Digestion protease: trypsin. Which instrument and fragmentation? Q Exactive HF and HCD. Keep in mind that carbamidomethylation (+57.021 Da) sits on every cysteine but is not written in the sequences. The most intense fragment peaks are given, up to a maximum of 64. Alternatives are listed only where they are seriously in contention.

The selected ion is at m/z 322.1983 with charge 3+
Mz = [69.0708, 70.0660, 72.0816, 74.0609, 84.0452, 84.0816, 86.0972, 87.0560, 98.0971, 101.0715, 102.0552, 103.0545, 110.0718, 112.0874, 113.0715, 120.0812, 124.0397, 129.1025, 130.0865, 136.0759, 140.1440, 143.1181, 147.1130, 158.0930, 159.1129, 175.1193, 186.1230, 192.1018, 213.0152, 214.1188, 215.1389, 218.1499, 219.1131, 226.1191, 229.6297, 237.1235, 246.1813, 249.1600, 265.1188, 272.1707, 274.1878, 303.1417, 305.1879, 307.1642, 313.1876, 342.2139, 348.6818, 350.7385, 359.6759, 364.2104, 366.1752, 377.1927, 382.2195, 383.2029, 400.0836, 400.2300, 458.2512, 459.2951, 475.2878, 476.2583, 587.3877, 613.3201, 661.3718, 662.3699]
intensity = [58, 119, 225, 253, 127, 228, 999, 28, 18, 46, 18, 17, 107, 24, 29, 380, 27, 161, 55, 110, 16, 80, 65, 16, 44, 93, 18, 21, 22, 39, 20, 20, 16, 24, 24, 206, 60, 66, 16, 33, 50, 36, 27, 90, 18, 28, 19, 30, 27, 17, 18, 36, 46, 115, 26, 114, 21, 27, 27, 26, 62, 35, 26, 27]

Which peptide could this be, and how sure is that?
TYIKNVVK (very strong)

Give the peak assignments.
72.0816 [imm V], 74.0609 [y1(2+)], 84.0816 [imm K-NH3], 86.0972 [imm L/I], 87.0560 [imm N], 129.1025 [y1-H2O], 130.0865 [y1-NH3], 136.0759 [imm Y], 147.1130 [y1], 186.1230 [int NV-CO], 214.1188 [int NV], 237.1235 [a2], 246.1813 [y2], 265.1188 [b2], 313.1876 [int NVV], 342.2139 [int KNV], 350.7385 [y6(2+)], 459.2951 [y4], 587.3877 [y5]

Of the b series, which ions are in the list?
b2.